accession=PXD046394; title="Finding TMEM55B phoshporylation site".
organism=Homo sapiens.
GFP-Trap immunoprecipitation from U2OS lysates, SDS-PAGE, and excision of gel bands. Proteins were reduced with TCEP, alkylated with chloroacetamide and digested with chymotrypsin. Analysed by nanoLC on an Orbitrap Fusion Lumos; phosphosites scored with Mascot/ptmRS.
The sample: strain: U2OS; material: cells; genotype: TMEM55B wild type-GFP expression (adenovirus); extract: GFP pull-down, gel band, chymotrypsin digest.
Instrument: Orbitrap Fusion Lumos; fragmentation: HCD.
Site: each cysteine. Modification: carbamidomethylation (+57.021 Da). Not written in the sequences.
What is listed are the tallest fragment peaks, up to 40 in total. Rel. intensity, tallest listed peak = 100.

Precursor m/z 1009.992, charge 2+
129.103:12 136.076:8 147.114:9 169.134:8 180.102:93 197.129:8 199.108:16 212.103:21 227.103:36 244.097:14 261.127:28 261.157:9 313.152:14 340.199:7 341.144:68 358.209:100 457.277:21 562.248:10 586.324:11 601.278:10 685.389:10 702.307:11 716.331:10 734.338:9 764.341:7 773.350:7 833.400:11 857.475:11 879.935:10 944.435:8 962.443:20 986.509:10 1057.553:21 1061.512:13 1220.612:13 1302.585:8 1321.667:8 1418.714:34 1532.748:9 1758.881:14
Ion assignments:
129.103: y1-H2O+
136.076: Y immonium
147.114: y1+
197.129: b2-CH4SO+
199.108: internal-PT
212.103: internal-NP
227.103: internal-PE
261.127: b2+
261.157: y2+
313.152: internal-NPT
340.199: y3-H2O+
341.144: internal-PEN
358.209: y3+
457.277: y4+
562.248: internal-PTYAE
586.324: y5+
685.389: y6+
702.307: internal-PENPTY
857.475: y8+
879.935: y16++
944.435: b8-H2O+
962.443: b8+
986.509: y9+
1057.553: y10+
1220.612: y11+
1321.667: y12+
1418.714: y13+
1532.748: y14+
1758.881: y16+
Hits:
1) LM[Oxidation]PENPTYAETAVEVPNK - secure
Calculated monoisotopic mass: 2017.9667 Da | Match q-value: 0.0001 | From protein: E3 ubiquitin-protein ligase listerin (LTN1, O94822) | Protein's organism: Homo sapiens | Observed mass: 2017.969 Da